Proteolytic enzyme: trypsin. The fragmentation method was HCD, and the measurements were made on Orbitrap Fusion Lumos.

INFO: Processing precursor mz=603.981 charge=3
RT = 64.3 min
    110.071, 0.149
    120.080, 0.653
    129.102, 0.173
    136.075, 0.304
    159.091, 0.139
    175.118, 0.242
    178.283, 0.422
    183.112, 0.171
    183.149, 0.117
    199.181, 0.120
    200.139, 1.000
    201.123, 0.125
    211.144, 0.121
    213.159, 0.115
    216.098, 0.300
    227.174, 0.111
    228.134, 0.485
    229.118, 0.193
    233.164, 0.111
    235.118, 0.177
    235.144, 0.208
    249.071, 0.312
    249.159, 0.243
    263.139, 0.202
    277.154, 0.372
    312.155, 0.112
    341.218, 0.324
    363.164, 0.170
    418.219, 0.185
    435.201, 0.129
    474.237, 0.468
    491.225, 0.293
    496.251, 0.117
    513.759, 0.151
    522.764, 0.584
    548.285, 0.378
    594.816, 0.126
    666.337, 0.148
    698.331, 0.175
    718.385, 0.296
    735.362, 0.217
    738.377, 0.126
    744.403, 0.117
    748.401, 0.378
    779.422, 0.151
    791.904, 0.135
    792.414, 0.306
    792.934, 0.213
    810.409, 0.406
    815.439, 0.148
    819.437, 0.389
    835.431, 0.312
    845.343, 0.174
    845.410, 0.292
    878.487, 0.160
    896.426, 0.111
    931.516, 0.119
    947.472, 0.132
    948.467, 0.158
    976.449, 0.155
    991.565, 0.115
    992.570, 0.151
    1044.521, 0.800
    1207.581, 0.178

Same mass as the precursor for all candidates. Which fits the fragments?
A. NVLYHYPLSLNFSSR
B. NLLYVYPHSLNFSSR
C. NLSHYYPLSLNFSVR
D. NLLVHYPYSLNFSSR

Select B (NLLYVYPHSLNFSSR). Looking at matched b and y ions, we get 3 for A, 12 for B, 5 for C and 7 for D.

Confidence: almost certain, 99%
Fragment matches:
* 200.139 = a2
* 1044.521 = y9
* 120.080 = F immonium
* 522.764 = y9^2
* 228.134 = b2
* 474.237 = y8^2
* 810.409 = y7
* 748.401 = b6-18
* 277.154 = internal LY
* 341.218 = b3
* 136.075 = Y immonium
* 249.159 = internal LY-28
* 175.118 = y1
* 735.362 = y12^2
* 235.144 = internal YV-28
* 263.139 = internal YV
* 1207.581 = y10
* 235.118 = internal PH
* 183.112 = internal SL-18
* 513.759 = y9-18^2
* 110.071 = H immonium
* 791.904 = y13^2
* 947.472 = y8
* 201.123 = internal SL
* 199.181 = internal LL-28
* 496.251 = y4
* 227.174 = internal LL